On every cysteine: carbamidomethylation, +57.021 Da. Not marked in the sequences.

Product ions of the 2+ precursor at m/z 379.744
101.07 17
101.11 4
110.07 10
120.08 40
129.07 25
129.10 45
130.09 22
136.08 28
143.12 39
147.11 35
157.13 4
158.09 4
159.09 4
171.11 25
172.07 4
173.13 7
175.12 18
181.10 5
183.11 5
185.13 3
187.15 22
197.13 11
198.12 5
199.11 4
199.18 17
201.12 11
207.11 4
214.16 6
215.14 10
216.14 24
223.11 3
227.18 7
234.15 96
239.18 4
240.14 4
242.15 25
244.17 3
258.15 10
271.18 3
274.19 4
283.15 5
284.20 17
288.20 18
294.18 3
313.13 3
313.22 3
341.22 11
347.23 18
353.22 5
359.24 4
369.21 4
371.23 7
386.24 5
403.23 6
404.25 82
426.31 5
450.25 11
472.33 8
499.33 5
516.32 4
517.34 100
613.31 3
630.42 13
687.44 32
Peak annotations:
mz,ion
147.11,y1
234.15,y2
347.23,y3
404.25,y4
517.34,y5
630.42,y6
687.44,y7
129.07,b2
242.15,b3
129.10,y1-H2O
130.09,y1-NH3
216.14,y2-H2O
386.24,y4-H2O
499.33,y5-H2O
101.07,a2
214.16,a3
371.23,p-NH3^2
143.12,int. GI-CO
171.11,int. GI
173.13,int. LS-CO
183.11,int. LS-H2O
199.18,int. IL-CO
201.12,int. LS
227.18,int. IL
240.14,int. GLS-H2O
258.15,int. GLS
284.20,int. GIL
341.22,int. GILG
101.11,immonium K
Proposed sequence: AGILGLSK (99%)
Source protein: Peroxisomal hydratase-dehydrogenase-epimerase (FOX2, A0A1D8PJ13)
Residues: 472-479
Protein's organism: Candida albicans

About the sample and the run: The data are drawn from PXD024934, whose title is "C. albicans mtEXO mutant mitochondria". The sample under study is from Candida albicans. Sample conditions: material: isolated mitochondria; extract: FASP trypsin digest. Digestion enzyme: trypsin. Fragmentation by HCD; spectra measured on LTQ Orbitrap Elite.